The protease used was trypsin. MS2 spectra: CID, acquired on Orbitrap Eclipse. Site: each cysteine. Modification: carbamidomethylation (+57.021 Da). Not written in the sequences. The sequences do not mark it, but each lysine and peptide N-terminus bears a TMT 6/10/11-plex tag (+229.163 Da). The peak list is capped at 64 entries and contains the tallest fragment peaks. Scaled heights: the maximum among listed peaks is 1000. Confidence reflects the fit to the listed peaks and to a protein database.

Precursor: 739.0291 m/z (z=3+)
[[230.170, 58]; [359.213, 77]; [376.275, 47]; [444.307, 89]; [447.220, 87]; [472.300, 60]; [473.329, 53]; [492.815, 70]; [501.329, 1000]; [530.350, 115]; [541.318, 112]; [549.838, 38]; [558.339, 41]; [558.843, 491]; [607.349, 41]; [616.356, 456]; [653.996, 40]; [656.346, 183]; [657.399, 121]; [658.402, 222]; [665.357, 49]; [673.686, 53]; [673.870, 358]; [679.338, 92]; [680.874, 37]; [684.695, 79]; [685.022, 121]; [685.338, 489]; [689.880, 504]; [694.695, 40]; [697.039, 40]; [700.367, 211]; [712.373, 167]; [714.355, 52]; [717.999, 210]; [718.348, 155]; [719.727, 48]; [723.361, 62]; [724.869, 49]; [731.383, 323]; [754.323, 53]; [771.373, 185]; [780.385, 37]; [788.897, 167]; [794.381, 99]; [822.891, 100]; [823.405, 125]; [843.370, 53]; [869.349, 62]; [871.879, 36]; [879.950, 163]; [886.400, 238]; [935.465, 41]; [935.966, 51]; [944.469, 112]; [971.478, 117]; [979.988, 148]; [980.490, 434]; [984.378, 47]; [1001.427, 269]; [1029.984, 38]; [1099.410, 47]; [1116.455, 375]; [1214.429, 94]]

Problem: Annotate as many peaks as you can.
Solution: {"y_1 +K": 376.275, "y_2 +P": 473.329, "y_3 +G": 530.350, "y_4^2 +K": 444.307, "y_5^2 +N": 501.329, "y_6^2 +D": 558.843, "y_7^2 +D": 616.356, "y_8^2 +D": 673.870, "y_9^2 +D": 731.383, "y_10^2 +D": 788.897, "b_1 +E": 359.213, "b_2 +I": 472.300, "b_4 +S(ph)D": 754.323, "b_5 +D": 869.349, "b_6 +D": 984.378, "b_7 +D": 1099.410, "b_8 +D": 1214.429, "b_10^2 +NK": 843.370, "b_11^2 +G": 871.879, "y_5-17^2": 492.815, "y_6-18^2": 549.838, "y_7-18^2": 607.349, "y_8-17^2": 665.357, "y_10-17^2": 780.385, "y_11-98^2": 823.405, "y_12-98^2": 879.950, "b_3-98": 541.318, "b_4-98": 656.346, "b_5-98": 771.373, "b_6-98": 886.400, "b_7-98": 1001.427, "b_8-98": 1116.455, "b_10-98^2": 794.381, "b_11-98^2": 822.891, "tag ion": 230.170}

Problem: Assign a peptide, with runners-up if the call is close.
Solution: EIS(ph)DDDDDNKGPK
Certainty: confident

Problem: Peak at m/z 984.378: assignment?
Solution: m/z 984.378 is b_6: the first 6 residues (EISDDD), charge 1+.

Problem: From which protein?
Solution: Uncharacterized protein (PF3D7_1419600, Q8ILQ4), residues 403 to 415.